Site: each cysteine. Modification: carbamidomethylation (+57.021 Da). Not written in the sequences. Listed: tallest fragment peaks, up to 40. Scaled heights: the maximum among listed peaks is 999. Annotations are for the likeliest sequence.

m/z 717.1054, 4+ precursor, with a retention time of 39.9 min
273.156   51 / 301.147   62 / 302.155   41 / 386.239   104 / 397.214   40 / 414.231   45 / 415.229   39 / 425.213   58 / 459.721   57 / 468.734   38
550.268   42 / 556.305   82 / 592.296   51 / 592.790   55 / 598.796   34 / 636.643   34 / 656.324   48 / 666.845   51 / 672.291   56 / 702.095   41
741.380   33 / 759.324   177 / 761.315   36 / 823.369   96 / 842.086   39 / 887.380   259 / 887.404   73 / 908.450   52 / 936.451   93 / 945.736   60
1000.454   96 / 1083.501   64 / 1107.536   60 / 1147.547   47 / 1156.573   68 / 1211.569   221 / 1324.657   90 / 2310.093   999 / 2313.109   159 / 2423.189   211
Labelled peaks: {"y5": 672.29, "y6 +S": 759.32, "y7 +Q": 887.38, "y8 +L": 1000.45, "y9^2+ +V": 550.27, "y20": 2310.09, "y21 +I": 2423.19, "y25^3+": 908.45, "b7": 556.31, "y24-18^2+": 1324.66, "b6-18": 425.21}
Match: AAGGSVIPVDSEHSAIFQVLQSECAHR
Posterior probability: 90%
Lower-ranked matches: nothing close
Molecular formula: C122H193N37O41S | Monoisotopic mass: 2864.3875 Da | Precursor mass error: +1.7 ppm | Explained intensity: 54% | Bond coverage: 8 of 26 | Protein match: 1-deoxy-D-xylulose 5-phosphate reductoisomerase (dxr, B8GWR7) | Taxon: Caulobacter vibrioides

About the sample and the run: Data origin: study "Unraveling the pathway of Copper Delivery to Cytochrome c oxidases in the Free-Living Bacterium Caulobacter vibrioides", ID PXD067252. The sample is from Caulobacter vibrioides NA1000. Sample conditions: strain: NA1000; material: whole cells. The digest was prepared with trypsin. Measured on timsTOF Pro.